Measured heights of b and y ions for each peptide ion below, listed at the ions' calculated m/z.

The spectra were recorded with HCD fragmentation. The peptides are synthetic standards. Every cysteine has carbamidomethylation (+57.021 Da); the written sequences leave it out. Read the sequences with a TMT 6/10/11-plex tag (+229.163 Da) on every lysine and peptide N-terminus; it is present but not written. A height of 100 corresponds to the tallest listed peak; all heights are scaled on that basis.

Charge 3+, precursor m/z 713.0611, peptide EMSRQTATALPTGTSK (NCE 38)
  [359.213]=9 b1
  [361.716]=2 y5^2+
  [367.197]=9 b4^2+
  [376.276]=24 y1
  [410.242]=30 y6^2+
  [431.226]=4 b5^2+
  [463.308]=28 y2
  [466.784]=2 y7^2+
  [481.750]=5 b6^2+
  [490.253]=5 b2
  [517.269]=7 b7^2+
  [564.355]=14 y3
  [567.792]=46 b8^2+
  [577.285]=4 b3
  [603.311]=98 b9^2+
  [621.377]=53 y4
  [659.853]=61 b10^2+
  [708.379]=5 b11^2+
  [722.425]=43 y5
  [733.386]=4 b4
  [758.903]=4 b12^2+
  [787.414]=3 b13^2+
  [819.477]=100 y6
  [837.938]=2 b14^2+
  [889.985]=5 y15^2+
  [932.561]=5 y7
  [962.493]=1 b6
  [1003.599]=3 y8
  [1033.530]=1 b7
  [1104.646]=2 y9
  [1134.578]=5 b8
  [1205.615]=12 b9
  [1318.699]=10 b10

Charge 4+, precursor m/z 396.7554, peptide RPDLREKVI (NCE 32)
  [132.102]=14 y1
  [193.639]=24 b1^2+
  [231.170]=7 y2
  [289.850]=5 b5^3+
  [299.679]=98 b3^2+
  [332.864]=5 b6^3+
  [356.221]=5 b4^2+
  [400.250]=7 y8^3+
  [437.290]=55 y5^2+
  [451.950]=2 b7^3+
  [484.973]=5 b8^3+
  [493.832]=100 y6^2+
  [498.793]=5 b6^2+
  [551.345]=10 y7^2+
  [588.428]=5 y3
  [598.351]=5 b3
  [599.871]=17 y8^2+
  [717.471]=2 y4

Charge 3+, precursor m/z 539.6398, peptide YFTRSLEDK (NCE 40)
  [246.155]=2 y2^2+
  [376.276]=100 y1
  [393.234]=41 b1
  [399.229]=25 b4^2+
  [442.745]=7 b5^2+
  [488.785]=4 y6^2+
  [491.303]=54 y2
  [499.287]=3 b6^2+
  [539.309]=22 y7^2+
  [540.302]=86 b2
  [563.808]=14 b7^2+
  [612.843]=15 y8^2+
  [620.345]=52 y3
  [621.322]=56 b8^2+
  [641.350]=19 b3
  [733.429]=15 y4
  [797.451]=1 b4
  [820.461]=24 y5
  [1126.609]=1 b7
  [1241.636]=2 b8